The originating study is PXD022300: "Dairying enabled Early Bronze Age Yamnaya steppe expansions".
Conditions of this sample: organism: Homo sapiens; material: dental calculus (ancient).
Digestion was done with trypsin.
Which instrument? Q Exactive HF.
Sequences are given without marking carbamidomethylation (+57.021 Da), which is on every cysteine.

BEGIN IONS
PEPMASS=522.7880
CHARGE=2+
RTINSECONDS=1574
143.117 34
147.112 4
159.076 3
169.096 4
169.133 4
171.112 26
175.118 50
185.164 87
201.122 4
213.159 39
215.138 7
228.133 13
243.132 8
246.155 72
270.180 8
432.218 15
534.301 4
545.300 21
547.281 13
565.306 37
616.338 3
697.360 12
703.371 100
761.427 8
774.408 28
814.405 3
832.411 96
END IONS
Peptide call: VIESAIAN(+0.98)AR
ID confidence: 50%
Next best: VLESAIAN(+0.98)AR 50%
Mass alone cannot separate the I and L versions.
Assignments for the leading candidate: 159.076 internal SA, 175.118 y1, 185.164 a2, 213.159 b2, 215.138 internal IE-CO, 243.132 internal IE, 246.155 y2, 432.218 y4, 545.300 y5, 616.338 y6, 703.371 y7, 814.405 y8-H2O, 832.411 y8